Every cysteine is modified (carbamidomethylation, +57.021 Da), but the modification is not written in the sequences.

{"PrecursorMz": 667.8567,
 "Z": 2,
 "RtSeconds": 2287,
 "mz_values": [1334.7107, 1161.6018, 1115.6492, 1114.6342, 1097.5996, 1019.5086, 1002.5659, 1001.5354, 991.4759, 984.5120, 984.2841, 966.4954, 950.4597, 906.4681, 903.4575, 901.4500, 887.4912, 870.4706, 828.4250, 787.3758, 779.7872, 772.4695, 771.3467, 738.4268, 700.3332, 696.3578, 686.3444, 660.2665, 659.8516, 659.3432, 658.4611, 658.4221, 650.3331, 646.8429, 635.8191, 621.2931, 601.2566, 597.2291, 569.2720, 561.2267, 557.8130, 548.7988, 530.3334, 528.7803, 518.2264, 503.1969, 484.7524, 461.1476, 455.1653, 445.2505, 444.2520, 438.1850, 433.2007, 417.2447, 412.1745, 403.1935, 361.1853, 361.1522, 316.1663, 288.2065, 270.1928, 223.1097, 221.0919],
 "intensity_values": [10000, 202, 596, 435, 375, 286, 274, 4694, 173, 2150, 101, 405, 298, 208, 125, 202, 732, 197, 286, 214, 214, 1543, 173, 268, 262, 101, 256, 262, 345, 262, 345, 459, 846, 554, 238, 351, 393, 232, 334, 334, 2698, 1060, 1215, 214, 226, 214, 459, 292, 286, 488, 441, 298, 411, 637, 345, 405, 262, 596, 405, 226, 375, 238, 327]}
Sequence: GYINDNKIELR, 99%
PTMs: none; Molecular formula: C58H95N17O19; Error: -0.1 ppm; Intensity explained: 70%; Bond coverage: 8 of 10; Neutral mass: 1333.699 Da
Identified fragments:
| m/z | ion |
|---|---|
| 221.0919 | b2 |
| 270.1928 | y2-H2O |
| 288.2065 | y2 |
| 316.1663 | b3-H2O |
| 403.1935 | b7++ |
| 417.2447 | y3 |
| 444.2520 | y7++ |
| 530.3334 | y4 |
| 548.7988 | y9-H2O++ |
| 557.8130 | y9++ |
| 658.4221 | y5 |
| 659.3432 | precursor-NH3++ |
| 660.2665 | b6-NH3 |
| 772.4695 | y6 |
| 787.3758 | b7-H2O |
| 870.4706 | y7-NH3 |
| 887.4912 | y7 |
| 901.4500 | b8-NH3 |
| 984.5120 | y8-NH3 |
| 1001.5354 | y8 |
| 1097.5996 | y9-NH3 |
| 1114.6342 | y9 |
| 1334.7107 | precursor |

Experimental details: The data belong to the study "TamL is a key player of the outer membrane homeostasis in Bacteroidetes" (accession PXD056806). Sample species: Flavobacterium johnsoniae. Recorded for this sample: medium: CYE medium. For digestion, trypsin was used. The mass spectrometer was timsTOF Pro.